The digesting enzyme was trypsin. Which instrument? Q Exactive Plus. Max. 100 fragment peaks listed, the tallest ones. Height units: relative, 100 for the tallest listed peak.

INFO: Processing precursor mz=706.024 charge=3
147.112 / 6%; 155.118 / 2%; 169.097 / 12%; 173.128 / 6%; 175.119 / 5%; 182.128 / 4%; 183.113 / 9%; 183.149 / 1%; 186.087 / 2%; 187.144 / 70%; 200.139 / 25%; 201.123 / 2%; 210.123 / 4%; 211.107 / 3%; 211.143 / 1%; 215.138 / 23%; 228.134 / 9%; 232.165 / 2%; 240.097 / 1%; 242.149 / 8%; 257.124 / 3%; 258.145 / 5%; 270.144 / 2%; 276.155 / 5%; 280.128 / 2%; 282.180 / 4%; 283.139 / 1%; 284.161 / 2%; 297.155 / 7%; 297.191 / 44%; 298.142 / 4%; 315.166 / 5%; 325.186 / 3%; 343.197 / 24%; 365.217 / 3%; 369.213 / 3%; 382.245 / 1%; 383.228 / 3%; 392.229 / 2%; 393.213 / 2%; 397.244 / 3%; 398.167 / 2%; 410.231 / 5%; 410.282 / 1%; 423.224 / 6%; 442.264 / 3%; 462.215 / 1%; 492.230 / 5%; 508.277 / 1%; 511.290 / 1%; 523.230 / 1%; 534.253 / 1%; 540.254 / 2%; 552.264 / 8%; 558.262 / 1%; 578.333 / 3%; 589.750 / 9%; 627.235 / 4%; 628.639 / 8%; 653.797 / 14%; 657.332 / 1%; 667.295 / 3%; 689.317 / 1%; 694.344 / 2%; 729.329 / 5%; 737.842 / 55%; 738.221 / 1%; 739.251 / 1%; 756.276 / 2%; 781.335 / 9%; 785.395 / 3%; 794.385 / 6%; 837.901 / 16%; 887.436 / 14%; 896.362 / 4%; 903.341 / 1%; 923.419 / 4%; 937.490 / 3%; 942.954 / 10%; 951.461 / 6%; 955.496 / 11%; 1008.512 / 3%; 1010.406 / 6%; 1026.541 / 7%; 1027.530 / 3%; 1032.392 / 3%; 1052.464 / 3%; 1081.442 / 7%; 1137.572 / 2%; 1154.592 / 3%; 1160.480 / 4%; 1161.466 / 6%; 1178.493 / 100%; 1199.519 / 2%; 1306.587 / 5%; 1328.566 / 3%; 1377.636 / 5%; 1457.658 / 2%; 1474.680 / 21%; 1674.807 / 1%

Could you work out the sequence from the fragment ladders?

The precursor sits at m/z 706.024 with charge 3+, so the neutral mass is 2115.050 Da.

y series, C-terminal end first, starting from the mass of water plus a proton (19.018):
y1 147.112: +128.094 = K
y2 276.155: +129.043 = E
y3 423.224: +147.069 = F
y4 552.264: +129.040 = E
y5 667.295: +115.031 = D
y6 781.335: +114.040 = N
y7 896.362: +115.027 = D
y8 1010.406: +114.044 = N
y9 1081.442: +71.036 = A
y10 1178.493: +97.051 = P
y11 1306.587: +128.094 = K
y12 1377.636: +71.049 = A
y13 1474.680: +97.044 = P
y15 1674.807: +200.127 = a gap (could be L/I + S, or T + V, in either order)
Interval from the last y ion to the full peptide (MH+): 441.25 = residues left unassigned

b series (read from the N-terminus; start 1.007, a proton):
b2 215.138: +214.131 = a gap (could be L/I + T, in either order)
b3 343.197: +128.059 = Q
b4 442.264: +99.067 = V

The steps fix {214.131}QV{200.127}PAKPANDNDEFEK, where a mass stands for residues that they leave open.

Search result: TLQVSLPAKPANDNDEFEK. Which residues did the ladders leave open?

214.131: TL, 214.132 by calculation
200.127: SL, 200.116 by calculation
Total: 2115.048 Da calculated, 2115.050 Da from the precursor.

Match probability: 99%
Fragment ions:
147.112,y1
169.097,internal-PA
173.128,internal-SL-CO
183.113,internal-SL-H2O
183.149,internal-LP-CO
186.087,internal-AN
187.144,a2
200.139,internal-AK
201.123,internal-SL
211.143,internal-LP
215.138,b2
228.134,internal-QV
242.149,internal-LQ
258.145,y2-H2O
276.155,y2
282.180,internal-LPA
283.139,internal-PAN
297.155,internal-QVS-H2O
297.191,internal-PAK
315.166,internal-QVS
325.186,b3-H2O
343.197,b3
369.213,internal-SLPA
397.244,internal-VSLP
398.167,internal-PAND
423.224,y3
442.264,b4
511.290,b5-H2O
534.253,y4-H2O
552.264,y4
589.750,y10 2+
627.235,internal-PANDND
653.797,y11 2+
667.295,y5
689.317,y12 2+
729.329,y13-NH3 2+
737.842,y13 2+
781.335,y6
794.385,y14 2+
837.901,y15 2+
887.436,y16 2+
896.362,y7
942.954,y17-NH3 2+
951.461,y17 2+
1010.406,y8
1081.442,y9
1160.480,y10-H2O
1161.466,y10-NH3
1178.493,y10
1306.587,y11
1377.636,y12
1457.658,y13-NH3
1474.680,y13
1674.807,y15